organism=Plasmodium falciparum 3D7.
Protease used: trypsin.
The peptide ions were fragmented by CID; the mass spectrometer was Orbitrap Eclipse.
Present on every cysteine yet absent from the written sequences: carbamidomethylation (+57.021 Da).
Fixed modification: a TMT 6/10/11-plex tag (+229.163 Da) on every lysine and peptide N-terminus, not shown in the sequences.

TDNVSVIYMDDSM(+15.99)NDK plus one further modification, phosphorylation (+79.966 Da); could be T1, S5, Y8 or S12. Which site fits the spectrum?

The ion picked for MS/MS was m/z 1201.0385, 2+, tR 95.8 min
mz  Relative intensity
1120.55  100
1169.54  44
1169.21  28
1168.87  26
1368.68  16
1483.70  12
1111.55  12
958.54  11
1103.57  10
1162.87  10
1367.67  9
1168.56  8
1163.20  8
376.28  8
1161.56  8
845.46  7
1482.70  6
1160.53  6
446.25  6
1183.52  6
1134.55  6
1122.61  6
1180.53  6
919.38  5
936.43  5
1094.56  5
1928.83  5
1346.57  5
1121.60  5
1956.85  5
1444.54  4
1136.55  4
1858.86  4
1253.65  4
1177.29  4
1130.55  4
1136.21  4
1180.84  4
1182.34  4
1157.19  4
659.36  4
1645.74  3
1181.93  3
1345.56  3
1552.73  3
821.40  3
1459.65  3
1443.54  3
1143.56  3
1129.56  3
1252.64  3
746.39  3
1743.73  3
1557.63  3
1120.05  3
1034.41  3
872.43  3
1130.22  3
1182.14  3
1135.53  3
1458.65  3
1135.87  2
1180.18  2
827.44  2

The evidence from y5 at 919.38, b10 at 1367.67 and b11 at 1482.70 fits S12 and not Y8. The ion evidence from b6 at 845.46, b7 at 958.54 and b10 at 1367.67 matches a modified S12 and not a modification on S5. A modification at S12 accounts for b6 at 845.46, b7 at 958.54 and b10 at 1367.67, whereas one at T1 does not. The modified site is S12, giving TDNVSVIYMDDS(+79.97)M(+15.99)NDK.

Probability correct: 0.99
Interpreted peaks:
376.28	y1
919.38	y5
1034.41	y6
1443.54	y9
446.25	b2
659.36	b4
746.39	b5
845.46	b6
958.54	b7
1121.60	b8
1252.64	b9
1367.67	b10
1482.70	b11
821.40	y5-H3PO4
936.43	y6-H3PO4
1345.56	y9-H3PO4
1458.65	y10-H3PO4
827.44	b6-H2O
1122.61	b8 isotope
1253.65	b9 isotope
1346.57	y9-H3PO4 isotope
1444.54	y9 isotope
1459.65	y10-H3PO4 isotope